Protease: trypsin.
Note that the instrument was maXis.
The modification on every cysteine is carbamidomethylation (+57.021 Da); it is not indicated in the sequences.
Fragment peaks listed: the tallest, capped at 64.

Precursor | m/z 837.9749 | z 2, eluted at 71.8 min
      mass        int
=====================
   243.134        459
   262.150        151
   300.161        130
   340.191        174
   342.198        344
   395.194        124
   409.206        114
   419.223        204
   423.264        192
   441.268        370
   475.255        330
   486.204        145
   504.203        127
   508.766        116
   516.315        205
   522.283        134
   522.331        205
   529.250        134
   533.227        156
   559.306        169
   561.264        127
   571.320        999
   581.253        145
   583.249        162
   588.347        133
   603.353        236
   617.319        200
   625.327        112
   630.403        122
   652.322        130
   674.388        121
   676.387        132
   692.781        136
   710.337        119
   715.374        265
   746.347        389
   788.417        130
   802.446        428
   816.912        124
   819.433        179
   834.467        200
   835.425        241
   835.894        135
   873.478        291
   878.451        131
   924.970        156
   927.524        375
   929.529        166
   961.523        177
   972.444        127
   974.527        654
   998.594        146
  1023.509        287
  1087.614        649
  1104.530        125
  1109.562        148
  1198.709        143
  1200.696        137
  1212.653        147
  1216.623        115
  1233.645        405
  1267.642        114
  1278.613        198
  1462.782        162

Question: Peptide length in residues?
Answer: 15 residues.

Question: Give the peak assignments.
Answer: [(262.15, "y2 +SR"), (603.35, "y5 +DLL"), (674.39, "y6 +A"), (802.45, "y7 +Q"), (873.48, "y8 +A"), (974.53, "y9 +T"), (1087.61, "y10 +L"), (1200.70, "y11 +I"), (1462.78, "y13 +FD"), (475.26, "b4"), (588.35, "b5 +I")]

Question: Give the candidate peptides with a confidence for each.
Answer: IVFDILTAQADLLSR
P(correct): 0.99

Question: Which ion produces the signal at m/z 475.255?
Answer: The peak at m/z 475.255 comes from b4, that is, the first 4 residues (IVFD), charge 1+.

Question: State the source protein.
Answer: Nucleoporin (AXX17_At4g44080, A0A178UWW7), residues 1402 to 1416; it is shared, with other genes numbering 4.

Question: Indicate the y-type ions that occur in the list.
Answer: y2, y5, y6, y7, y8, y9, y10, y11 and y13.

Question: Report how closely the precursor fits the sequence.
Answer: Calculated m/z 837.9749 implies an error of 0.0 ppm.